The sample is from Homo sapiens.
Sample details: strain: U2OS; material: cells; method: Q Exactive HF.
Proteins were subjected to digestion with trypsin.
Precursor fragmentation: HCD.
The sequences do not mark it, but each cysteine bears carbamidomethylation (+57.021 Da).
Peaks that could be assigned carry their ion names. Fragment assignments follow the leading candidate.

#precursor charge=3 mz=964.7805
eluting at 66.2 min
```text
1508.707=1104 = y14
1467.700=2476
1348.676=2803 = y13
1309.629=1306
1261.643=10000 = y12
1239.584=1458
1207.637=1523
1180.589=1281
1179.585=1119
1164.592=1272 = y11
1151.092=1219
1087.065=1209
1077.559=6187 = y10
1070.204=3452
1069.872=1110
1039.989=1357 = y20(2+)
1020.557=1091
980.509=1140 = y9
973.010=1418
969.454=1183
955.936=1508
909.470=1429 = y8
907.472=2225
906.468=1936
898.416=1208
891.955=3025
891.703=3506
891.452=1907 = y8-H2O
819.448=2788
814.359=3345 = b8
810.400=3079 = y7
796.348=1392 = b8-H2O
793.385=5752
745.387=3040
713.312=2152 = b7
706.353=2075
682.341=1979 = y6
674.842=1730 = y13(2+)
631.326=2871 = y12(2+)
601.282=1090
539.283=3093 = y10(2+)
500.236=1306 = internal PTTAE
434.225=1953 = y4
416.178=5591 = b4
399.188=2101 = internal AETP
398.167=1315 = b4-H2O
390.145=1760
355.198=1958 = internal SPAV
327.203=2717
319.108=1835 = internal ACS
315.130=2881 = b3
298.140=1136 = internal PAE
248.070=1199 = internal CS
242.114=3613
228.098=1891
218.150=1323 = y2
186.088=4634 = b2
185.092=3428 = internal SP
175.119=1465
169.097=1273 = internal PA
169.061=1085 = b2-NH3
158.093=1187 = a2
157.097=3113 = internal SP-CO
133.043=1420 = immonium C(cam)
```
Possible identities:
#1 NAETPAETPTTAEACSPSPAVQTFSEAK, 0.99
Mods: only the fixed ones
Formula: C121H190N32O48S
Protein: Zinc finger and BTB domain-containing protein 40 (ZBTB40, Q9NUA8)
Protein positions: 199-226
Species: Homo sapiens
Observed mass: 2891.320 Da